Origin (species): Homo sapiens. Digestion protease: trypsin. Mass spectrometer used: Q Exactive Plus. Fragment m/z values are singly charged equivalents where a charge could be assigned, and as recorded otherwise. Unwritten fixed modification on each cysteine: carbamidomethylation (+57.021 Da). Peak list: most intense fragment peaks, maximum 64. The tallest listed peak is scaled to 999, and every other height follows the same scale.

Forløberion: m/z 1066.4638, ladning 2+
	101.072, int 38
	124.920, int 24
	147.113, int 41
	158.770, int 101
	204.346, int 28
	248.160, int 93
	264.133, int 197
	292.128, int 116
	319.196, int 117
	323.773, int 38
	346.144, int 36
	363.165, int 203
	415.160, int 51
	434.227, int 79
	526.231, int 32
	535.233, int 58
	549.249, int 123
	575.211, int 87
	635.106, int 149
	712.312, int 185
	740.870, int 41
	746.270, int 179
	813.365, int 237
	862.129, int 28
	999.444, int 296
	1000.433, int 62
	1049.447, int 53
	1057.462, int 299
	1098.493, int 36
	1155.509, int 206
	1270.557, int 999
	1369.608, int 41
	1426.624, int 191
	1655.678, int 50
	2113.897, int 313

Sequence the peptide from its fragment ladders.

With a charge of 2+, the precursor at m/z 1066.4638 amounts to 2130.913 Da as a neutral molecule.

The y series goes from the C-terminus, and its starting value is water plus a proton (19.018):
y1 147.113: +128.095 = K
y2 248.160: +101.047 = T
y3 319.196: +71.036 = A
y4 434.227: +115.031 = D
y5 549.249: +115.022 = D
y6 712.312: +163.063 = Y
y7 813.365: +101.053 = T
y8 999.444: +186.079 = W
y9 1098.493: +99.049 = V
y10 1155.509: +57.016 = G
y12 1369.608: +214.099 = tentatively D + V, order unknown
y13 1426.624: +57.016 = G
Step from the final y ion to the whole peptide (MH+): 705.30 = a gap (residues unknown)

Take a proton (1.007) as the start and read the b series from the N-terminus:
b2 292.128: +291.121 = tentatively Q + Y, order unknown
b3 363.165: +71.037 = A

Across the two ladders, b 363.165 to the complement of y 1426.624: 343.14 = a gap (residues unknown)

Result: {291.121}A{343.14}G{214.099}GVWTYDDATK, incomplete where a mass is shown.

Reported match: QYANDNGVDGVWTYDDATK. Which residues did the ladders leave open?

- QY: calculated 291.122, observed 291.121
- NDN: calculated 343.113, observed 343.14
- VD: calculated 214.095, observed 214.099
The peptide's calculated mass is 2130.913 Da.

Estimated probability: 99%
Interpreted peaks: 101.072 (a1), 147.113 (y1), 248.160 (y2), 264.133 (a2), 292.128 (b2), 319.196 (y3), 346.144 (b3-NH3), 363.165 (b3), 434.227 (y4), 549.249 (y5), 575.211 (b5-NH3), 712.312 (y6), 746.270 (b7-NH3), 813.365 (y7), 999.444 (y8), 1057.462 (prec-H2O++), 1098.493 (y9), 1155.509 (y10), 1270.557 (y11), 1369.608 (y12), 1426.624 (y13)